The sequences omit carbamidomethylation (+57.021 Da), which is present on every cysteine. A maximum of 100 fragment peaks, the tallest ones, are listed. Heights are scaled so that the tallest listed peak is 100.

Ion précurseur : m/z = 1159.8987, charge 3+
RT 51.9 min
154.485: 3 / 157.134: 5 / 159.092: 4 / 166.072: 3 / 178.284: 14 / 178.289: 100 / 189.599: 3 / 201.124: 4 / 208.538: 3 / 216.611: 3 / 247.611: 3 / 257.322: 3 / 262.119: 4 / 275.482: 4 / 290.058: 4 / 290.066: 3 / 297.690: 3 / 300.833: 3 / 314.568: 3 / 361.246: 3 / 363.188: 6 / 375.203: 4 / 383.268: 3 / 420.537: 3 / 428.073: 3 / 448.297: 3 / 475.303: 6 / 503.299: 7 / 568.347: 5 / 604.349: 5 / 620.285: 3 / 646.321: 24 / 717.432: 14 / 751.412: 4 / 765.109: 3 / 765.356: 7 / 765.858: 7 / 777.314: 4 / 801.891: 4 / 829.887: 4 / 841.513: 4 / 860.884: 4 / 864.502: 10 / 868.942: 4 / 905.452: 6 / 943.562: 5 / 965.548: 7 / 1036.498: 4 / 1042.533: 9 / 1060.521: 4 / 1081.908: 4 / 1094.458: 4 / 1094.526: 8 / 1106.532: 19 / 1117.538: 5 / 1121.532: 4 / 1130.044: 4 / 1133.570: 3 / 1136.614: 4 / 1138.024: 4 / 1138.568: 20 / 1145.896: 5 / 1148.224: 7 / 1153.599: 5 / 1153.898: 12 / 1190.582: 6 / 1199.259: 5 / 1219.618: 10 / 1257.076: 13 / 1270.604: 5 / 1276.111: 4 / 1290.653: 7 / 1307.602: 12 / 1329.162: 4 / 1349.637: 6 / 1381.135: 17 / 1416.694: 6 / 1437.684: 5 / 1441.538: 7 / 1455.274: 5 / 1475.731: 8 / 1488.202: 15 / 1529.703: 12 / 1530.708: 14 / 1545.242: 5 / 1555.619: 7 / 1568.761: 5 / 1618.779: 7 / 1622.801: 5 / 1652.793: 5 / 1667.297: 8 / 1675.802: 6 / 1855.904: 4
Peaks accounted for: 363.188 -> y3+ +SEK | 646.321 -> y5+ +PW | 1106.532 -> y9+ | 1219.618 -> y10+ +I | 1290.653 -> y11+ +A | 1475.731 -> y13+ +NA | 1622.801 -> y14+ +F | 1257.076 -> y22++ | 1307.602 -> y23++ +T | 1381.135 -> y24++ +F | 1437.684 -> y25++ +L | 1488.202 -> y26++ +T | 503.299 -> b4+ | 604.349 -> b5+ +T | 717.432 -> b6+ +L | 864.502 -> b7+ +F | 965.548 -> b8+ +T | 1136.614 -> b10+ +GN | 1568.761 -> b14+ | 1855.904 -> b16+ +TW | 1094.526 -> b19++ +FNA | 1130.044 -> b20++ +A | 1416.694 -> b25++ | 1042.533 -> y9-CH4SO+ | 1652.793 -> b15-NH3+ | 1121.532 -> b20-NH3++ | 475.303 -> a4+ | 1138.568 -> precursor-CH4SO+++ | 1153.898 -> precursor-H2O+++ | 375.203 -> NFI internal | 159.092 -> imm. W
Interpretation: KNFITLFTGNETSDTWFNAAIAM[Oxidation]NKPWSEK (90%)
Molecular formula: C158H233N39O48S | Calculated mass: 3476.6711 Da | Error: +0.9 ppm | Intensity explained: 41% | Order not fixed by the main ion series: K1-I4, G9-N10, E11-D14, T15-W16, N18-A19, A22-K25, P26-W27, S28-K30

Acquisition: The sample was taken from Escherichia coli. The sample: fraction: peptide SEC fraction 6. Enzyme used for proteolysis: trypsin. Run on Orbitrap Fusion Lumos, fragmented with HCD.